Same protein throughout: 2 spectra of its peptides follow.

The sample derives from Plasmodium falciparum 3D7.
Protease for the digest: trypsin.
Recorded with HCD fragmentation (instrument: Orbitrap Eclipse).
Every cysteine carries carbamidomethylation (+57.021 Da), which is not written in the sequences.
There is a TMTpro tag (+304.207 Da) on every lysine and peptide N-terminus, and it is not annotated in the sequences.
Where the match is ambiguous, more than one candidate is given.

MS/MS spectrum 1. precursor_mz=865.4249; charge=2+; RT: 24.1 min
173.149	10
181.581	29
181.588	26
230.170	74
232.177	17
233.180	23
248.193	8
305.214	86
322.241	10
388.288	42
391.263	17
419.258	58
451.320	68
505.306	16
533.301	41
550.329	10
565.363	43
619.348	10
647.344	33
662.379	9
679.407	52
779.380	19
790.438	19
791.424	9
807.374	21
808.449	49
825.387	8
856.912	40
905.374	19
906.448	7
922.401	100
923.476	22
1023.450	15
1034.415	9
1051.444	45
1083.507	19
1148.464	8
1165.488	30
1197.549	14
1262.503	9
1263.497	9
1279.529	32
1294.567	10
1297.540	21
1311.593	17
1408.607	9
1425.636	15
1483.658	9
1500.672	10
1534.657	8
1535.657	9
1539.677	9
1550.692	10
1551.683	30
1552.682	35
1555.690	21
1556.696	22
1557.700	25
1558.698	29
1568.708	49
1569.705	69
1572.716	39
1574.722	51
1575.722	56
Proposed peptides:
1) NNNCDENNK, 99%
Annotation: 451.320 is y1+, 565.363 is y2+, 679.407 is y3+, 808.449 is y4+, 923.476 is y5+, 1083.507 is y6+, 1197.549 is y7+, 1311.593 is y8+, 419.258 is b1+, 533.301 is b2+, 647.344 is b3+, 807.374 is b4+, 922.401 is b5+, 1051.444 is b6+, 1165.488 is b7+, 1279.529 is b8+, 662.379 is y3-NH3+, 790.438 is y4-H2O+, 791.424 is y4-NH3+, 906.448 is y5-NH3+, 1294.567 is y8-NH3+, 905.374 is b5-NH3+, 1034.415 is b6-NH3+, 1148.464 is b7-NH3+, 1262.503 is b8-NH3+, 391.263 is a1+, 505.306 is a2+, 619.348 is a3+, 779.380 is a4+, 1023.450 is a6+, 856.912 is parent-NH3++, 305.214 is whole tag, 1263.497 is b8-NH3+ iso1

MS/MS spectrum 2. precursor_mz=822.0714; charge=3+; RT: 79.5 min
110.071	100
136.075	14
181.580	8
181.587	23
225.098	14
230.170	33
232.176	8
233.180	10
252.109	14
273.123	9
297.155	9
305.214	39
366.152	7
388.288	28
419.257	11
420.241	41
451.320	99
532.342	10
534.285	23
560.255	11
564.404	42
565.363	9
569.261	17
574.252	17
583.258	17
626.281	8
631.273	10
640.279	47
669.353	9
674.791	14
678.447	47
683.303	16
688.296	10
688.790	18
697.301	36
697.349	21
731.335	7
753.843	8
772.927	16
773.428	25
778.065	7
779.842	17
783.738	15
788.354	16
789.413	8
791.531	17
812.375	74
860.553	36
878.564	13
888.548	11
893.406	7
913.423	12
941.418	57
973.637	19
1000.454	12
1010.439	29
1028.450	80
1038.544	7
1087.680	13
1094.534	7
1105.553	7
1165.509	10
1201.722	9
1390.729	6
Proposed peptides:
1) DNYDESHNNIS[Phospho]LNLK, 99%
Annotation: 451.320 is y1+, 564.404 is y2+, 678.447 is y3+, 791.531 is y4+, 420.241 is b1+, 534.285 is b2+, 697.349 is b3+, 812.375 is b4+, 941.418 is b5+, 1028.450 is b6+, 1165.509 is b7+, 583.258 is b7++, 640.279 is b8++, 697.301 is b9++, 753.843 is b10++, 860.553 is y5-H3PO4+, 973.637 is y6-H3PO4+, 1087.680 is y7-H3PO4+, 1201.722 is y8-H3PO4+, 1010.439 is b6-H2O+, 574.252 is b7-H2O++, 631.273 is b8-H2O++, 688.296 is b9-H2O++, 688.790 is b9-NH3++, 788.354 is b11-H3PO4++, 669.353 is a3+, 913.423 is a5+, 1000.454 is a6+, 789.413 is parent-H3PO4+++, 225.098 is internal SH, 252.109 is internal HN, 366.152 is internal HNN, 110.071 is immonium H, 136.075 is immonium Y, 305.214 is whole tag

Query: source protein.
Trs120/TRAPPC9 first Ig-like domain-containing protein (PF3D7_0719900, Q8IBQ3).